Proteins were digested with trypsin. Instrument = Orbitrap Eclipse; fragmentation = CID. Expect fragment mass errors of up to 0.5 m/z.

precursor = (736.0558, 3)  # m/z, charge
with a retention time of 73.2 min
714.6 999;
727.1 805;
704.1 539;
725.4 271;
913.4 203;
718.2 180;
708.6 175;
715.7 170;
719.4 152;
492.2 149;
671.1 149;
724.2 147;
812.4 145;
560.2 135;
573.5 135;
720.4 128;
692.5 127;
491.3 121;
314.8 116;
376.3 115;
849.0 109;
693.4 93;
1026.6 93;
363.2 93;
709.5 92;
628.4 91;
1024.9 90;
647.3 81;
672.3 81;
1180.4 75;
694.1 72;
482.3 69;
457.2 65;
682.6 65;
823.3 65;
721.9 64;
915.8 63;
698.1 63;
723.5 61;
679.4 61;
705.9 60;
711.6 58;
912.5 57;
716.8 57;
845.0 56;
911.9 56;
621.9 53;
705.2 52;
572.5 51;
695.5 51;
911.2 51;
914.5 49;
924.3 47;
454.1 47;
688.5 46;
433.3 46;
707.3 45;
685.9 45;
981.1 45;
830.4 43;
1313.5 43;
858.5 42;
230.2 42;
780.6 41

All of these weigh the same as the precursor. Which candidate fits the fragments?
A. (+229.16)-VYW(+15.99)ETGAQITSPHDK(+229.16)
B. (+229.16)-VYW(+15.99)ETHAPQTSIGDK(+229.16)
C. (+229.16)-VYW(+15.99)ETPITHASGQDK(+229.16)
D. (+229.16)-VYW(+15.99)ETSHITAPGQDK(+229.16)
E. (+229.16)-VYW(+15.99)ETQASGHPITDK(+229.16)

Answer A: (+229.16)-VYW(+15.99)ETGAQITSPHDK(+229.16).

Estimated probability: 0.90
Matched peaks:
y4: 725.4
y6: 913.4
b2: 492.2
y5: 812.4
y11^2: 692.5
y2: 491.3
y3^2: 314.8
y1: 376.3
y13-H2O^2: 849.0
y7: 1026.6
y4^2: 363.2
y3: 628.4
b9^2: 647.3
y6^2: 457.2
b4: 823.3
b14^2: 915.8
y6 isotope: 914.5
y4-H2O: 707.3